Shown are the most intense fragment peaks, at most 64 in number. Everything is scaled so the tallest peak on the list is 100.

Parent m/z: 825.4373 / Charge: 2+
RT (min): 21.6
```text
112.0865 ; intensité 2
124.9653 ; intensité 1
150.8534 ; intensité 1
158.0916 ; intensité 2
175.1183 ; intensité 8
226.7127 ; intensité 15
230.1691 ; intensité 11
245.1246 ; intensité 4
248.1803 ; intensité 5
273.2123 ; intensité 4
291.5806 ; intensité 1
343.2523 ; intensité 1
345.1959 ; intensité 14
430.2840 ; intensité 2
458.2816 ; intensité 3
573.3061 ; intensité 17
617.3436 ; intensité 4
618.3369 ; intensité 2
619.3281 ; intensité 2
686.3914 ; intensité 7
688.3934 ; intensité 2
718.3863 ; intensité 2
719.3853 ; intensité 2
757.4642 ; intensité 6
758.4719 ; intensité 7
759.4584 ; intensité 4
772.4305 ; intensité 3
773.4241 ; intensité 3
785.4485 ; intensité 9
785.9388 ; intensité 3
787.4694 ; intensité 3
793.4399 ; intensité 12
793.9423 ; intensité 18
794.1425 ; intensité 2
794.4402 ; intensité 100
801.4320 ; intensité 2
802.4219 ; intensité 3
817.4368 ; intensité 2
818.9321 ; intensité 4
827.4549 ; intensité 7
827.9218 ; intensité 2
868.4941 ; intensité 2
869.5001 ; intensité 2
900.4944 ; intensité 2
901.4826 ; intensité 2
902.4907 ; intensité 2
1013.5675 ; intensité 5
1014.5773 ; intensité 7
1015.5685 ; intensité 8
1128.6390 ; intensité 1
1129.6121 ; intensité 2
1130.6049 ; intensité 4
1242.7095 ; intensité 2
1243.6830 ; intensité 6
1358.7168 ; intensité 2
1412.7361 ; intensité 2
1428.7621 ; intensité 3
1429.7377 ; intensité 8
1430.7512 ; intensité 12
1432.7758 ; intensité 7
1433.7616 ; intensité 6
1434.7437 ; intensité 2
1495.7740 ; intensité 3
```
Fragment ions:
| m/z | ion |
|---|---|
| 175.12 | y1 |
| 617.34 | y6 |
| 718.39 | y7 |
| 345.20 | b1 |
| 458.28 | b2 |
| 573.31 | b3 |
| 686.39 | b4 |
| 785.45 | b5 |
| 158.09 | y1-NH3 |
| 245.12 | y2-NH3 |
| 900.49 | y9-CH4SO |
| 1013.57 | y10-CH4SO |
| 868.49 | b6-CH4SO |
| 430.28 | a2 |
| 757.46 | a5 |
| 793.44 | precursor-CH4SO++ |
| 112.09 | immonium R-NH3 |
| 230.17 | cleaved tag |
| 618.34 | y6 M+1 |
| 793.94 | precursor-CH4SO++ M+1 |
| 901.48 | y9-CH4SO M+1 |
| 902.49 | y9-CH4SO M+2 |
Top candidate: [+229.1629]-DIDLVM[+15.9949]TQAGVSR
ID confidence: high
Other candidates: none
Monoisotopic mass: 1648.8657 Da | Mass error: -3.4 ppm | Cleavages seen: 8 of 12 | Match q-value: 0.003 | Precursor neutral mass: 1648.860 Da

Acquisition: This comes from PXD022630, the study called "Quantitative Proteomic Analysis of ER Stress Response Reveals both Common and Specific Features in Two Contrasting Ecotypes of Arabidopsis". Sample origin: Arabidopsis thaliana. Recorded for this sample: material: whole seedlings. Protein cleavage by trypsin. MS2 spectra: HCD, acquired on Q Exactive.